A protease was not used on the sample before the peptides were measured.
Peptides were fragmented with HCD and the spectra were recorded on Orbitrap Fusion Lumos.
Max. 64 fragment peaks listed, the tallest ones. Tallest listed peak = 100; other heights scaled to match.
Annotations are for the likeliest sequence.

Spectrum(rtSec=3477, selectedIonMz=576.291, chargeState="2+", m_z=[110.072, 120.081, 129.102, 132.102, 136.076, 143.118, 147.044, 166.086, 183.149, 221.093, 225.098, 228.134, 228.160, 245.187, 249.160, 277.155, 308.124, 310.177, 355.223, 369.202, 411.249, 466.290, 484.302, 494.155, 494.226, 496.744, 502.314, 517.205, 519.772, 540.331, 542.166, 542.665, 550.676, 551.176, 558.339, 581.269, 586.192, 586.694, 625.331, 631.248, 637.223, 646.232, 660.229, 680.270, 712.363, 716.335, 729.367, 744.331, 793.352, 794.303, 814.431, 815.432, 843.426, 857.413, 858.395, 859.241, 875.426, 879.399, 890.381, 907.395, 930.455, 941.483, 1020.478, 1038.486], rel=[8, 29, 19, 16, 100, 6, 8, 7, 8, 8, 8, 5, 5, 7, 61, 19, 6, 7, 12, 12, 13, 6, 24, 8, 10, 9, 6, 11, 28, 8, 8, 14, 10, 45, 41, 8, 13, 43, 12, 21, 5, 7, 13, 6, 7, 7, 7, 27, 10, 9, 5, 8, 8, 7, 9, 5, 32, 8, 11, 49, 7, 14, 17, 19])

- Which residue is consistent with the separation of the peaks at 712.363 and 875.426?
  The difference is 163.063, which corresponds to tyrosine (Y), residue mass 163.063.

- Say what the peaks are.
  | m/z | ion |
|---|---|
| 132.102 | y1 |
| 245.187 | y2 |
| 625.331 | y5 |
| 712.363 | y6 |
| 875.426 | y7 |
| 1038.486 | y8 |
| 277.155 | b2 |
| 793.352 | b6 |
| 907.395 | b7 |
| 1020.478 | b8 |
| 857.413 | y7-H2O |
| 858.395 | y7-NH3 |
| 249.160 | a2 |
| 879.399 | a7 |
| 517.205 | internal-YSHE |
| 110.072 | immonium H |
| 136.076 | immonium Y |

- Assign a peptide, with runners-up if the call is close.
  IYYSHENLI (near certain, 99%)

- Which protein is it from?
  Coagulation factor V (F5, P12259), residues 171 to 179.